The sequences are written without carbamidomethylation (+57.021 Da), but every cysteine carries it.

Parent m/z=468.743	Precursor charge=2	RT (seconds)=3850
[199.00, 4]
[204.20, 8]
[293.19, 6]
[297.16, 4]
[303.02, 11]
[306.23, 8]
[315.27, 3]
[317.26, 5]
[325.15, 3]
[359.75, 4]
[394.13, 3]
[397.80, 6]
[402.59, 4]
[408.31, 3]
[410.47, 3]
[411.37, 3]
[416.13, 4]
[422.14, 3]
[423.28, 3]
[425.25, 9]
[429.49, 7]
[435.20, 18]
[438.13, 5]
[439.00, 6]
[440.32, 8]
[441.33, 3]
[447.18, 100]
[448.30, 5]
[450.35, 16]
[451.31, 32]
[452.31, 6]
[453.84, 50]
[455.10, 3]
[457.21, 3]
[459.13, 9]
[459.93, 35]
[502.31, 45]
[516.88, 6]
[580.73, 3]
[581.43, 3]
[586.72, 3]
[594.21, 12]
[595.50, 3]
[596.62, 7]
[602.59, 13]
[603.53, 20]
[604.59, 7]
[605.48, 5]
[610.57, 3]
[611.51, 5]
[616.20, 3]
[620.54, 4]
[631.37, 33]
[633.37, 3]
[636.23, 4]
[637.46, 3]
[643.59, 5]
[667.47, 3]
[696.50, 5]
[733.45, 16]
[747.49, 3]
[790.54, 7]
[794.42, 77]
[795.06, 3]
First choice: (+43.01)-VYEGQLGK
Probability correct: 90%
Mods: carbamylation on the N-terminus
Elemental formula: C41H65N11O14
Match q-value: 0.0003
Species: Bacillus subtilis
Order not shown by the fragments: G4-Q5
Peaks accounted for: 204.20 [y2] | 317.26 [y3] | 502.31 [y5] | 631.37 [y6] | 794.42 [y7] | 306.23 [b2] | 435.20 [b3] | 733.45 [b6] | 790.54 [b7] | 459.93 [precursor-H2O^2]

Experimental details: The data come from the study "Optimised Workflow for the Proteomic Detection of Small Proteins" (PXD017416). The biological material was derived from Bacillus subtilis subsp. subtilis str. 168. The sample: strain: 168 trp+; material: cells; extract: Lys-C digest; method: LTQ Orbitrap Elite, CID. MS2 fragmentation method: CID. Expect fragment mass errors of up to 0.5 m/z.